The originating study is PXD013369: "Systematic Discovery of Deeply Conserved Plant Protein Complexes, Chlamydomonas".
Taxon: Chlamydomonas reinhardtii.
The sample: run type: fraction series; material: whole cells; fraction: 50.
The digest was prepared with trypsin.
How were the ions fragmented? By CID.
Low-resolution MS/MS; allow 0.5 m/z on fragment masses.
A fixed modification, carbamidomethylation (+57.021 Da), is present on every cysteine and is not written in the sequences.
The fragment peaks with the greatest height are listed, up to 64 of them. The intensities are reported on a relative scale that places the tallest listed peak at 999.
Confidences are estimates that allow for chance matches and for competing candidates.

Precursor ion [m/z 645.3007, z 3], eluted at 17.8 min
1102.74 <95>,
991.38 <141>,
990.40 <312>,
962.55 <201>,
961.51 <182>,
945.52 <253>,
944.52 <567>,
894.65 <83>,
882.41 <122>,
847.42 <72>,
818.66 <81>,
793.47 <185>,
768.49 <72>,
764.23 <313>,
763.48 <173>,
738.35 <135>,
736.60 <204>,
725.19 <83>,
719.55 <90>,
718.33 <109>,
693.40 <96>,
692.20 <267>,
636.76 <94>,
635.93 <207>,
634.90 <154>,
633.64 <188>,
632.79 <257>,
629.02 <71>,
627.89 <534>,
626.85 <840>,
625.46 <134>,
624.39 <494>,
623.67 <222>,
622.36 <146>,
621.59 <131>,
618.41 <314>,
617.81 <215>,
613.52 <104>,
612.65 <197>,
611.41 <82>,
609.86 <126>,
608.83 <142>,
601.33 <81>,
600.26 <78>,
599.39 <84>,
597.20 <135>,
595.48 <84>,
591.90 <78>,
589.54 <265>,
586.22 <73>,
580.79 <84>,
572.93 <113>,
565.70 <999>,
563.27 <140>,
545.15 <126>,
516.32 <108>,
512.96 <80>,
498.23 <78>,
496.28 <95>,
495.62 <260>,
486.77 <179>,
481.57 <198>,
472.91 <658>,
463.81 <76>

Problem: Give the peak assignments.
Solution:
y8^2+ 472.91
y8 944.52
b10 990.40
b6 692.20
b10^2+ 495.62
y8 isotope 945.52
b12^2+ 608.83
b10 isotope 991.38
b5 or y10^2+ 545.15
y6 718.33
y9^2+ 516.32
b6 isotope 693.40
b17^2+ 894.65
y7 847.42

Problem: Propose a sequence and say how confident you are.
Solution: {"RGPSM(+15.99)M(+15.99)PGGSPEAYSHIK": "99%"}

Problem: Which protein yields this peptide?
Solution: 6-phosphogluconate dehydrogenase, decarboxylating (CHLRE_12g526800v5, A8J5F7), residues 216 to 233; number of other genes with the same peptide: 1.

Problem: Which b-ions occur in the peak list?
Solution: b6, b10, b12 and b17.